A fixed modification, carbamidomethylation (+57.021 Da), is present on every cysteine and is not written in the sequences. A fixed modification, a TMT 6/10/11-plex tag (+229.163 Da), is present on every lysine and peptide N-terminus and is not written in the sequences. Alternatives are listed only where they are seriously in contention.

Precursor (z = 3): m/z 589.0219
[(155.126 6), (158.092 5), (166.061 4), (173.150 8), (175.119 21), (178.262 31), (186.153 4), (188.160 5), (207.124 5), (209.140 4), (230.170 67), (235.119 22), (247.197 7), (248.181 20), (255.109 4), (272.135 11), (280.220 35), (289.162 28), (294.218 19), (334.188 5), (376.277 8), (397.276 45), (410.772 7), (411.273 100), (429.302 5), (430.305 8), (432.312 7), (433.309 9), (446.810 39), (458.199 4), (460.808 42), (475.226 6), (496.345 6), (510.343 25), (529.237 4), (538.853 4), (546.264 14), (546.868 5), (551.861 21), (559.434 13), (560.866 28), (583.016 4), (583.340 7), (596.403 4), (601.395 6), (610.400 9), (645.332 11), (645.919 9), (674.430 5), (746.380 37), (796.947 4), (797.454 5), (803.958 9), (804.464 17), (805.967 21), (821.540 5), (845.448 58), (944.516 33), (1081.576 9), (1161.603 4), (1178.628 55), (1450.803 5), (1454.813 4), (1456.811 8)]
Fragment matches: 158.09 y1-17, 175.12 y1, 207.12 internal-PH-28, 230.17 tag ion, 235.12 internal-PH, 272.14 y2-17, 289.16 y2, 294.22 b1^2, 334.19 internal-PHV, 411.27 b3^2, 458.20 y4-17, 460.81 b4^2, 475.23 y4, 510.34 b5^2, 529.24 y5-17, 546.26 y5, 551.86 b6-18^2, 559.43 a1, 560.87 b6^2, 583.02 parent-18^3, 583.34 parent-17^3, 601.40 b7-18^2, 610.40 b7^2, 645.33 y6, 645.92 b8^2, 674.43 b9^2, 746.38 y7, 821.54 b3, 845.45 y8, 944.52 y9, 1081.58 y10, 1161.60 y11-17, 1178.63 y11
Top candidate: KPHVVTVAGENR
Confidence: 0.99
Modified residues: only the fixed ones
Matched intensity: 66%
From protein: Transcription elongation factor SPT6 (Supt6h, G3IGH6)
Precursor neutral mass: 1764.044 Da

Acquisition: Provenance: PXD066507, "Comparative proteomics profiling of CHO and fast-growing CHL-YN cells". Source organism: Cricetulus griseus. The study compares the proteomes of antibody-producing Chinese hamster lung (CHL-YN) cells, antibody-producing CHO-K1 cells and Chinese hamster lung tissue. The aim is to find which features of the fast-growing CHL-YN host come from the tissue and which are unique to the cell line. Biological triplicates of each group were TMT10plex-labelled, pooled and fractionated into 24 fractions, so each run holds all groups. Sample conditions: tmt channels: CHO-K1-IgG cells, CHL-YN-IgG cells, lung tissue (triplicates); fraction: 12. Enzymatic digestion was performed using trypsin. Tandem mass spectra were obtained on Orbitrap Fusion Lumos by means of HCD fragmentation.